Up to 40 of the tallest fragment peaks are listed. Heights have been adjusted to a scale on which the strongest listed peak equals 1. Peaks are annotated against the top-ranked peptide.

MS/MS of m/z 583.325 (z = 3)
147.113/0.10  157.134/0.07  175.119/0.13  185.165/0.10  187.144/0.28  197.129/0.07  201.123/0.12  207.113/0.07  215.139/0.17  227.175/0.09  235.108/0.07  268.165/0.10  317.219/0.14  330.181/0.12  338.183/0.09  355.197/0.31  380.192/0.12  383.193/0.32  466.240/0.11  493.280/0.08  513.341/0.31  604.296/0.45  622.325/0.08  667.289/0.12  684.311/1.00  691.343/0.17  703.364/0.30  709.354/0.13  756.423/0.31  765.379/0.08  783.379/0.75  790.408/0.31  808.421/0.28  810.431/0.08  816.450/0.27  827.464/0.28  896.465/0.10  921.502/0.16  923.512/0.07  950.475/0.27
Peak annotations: {"147.113": "y1", "317.219": "y3", "513.341": "y5", "756.423": "y7", "827.464": "y8", "380.192": "b3", "493.280": "b4", "622.325": "b5", "709.354": "b6", "808.421": "b7", "921.502": "b8", "810.431": "y8-NH3", "923.512": "y9-NH3", "691.343": "b6-H2O", "790.408": "b7-H2O", "215.139": "a2", "268.165": "internal-PVA"}
Top candidate: LEHLESVLANEPVAVK
Match confidence: 0.99
PTMs: none | Elemental formula: C78H130N20O25 | Calculated monoisotopic mass: 1746.9516 Da | Backbone bonds with an ion: 10 of 15 | From protein: Probable alpha,alpha-trehalose-phosphate synthase [UDP-forming] 7 (TPS7, Q9LMI0) | Organism: Arabidopsis thaliana | Precursor neutral mass: 1746.953 Da | Specificity: one end was not made by the enzyme | Residues the ladder does not order: L1-H3, N10-E11, P12-V13, A14-V15

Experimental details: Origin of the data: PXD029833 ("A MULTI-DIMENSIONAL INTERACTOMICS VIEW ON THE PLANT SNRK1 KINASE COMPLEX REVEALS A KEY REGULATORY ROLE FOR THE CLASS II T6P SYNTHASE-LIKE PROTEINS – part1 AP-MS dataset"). Organism: Arabidopsis thaliana. Digested with trypsin.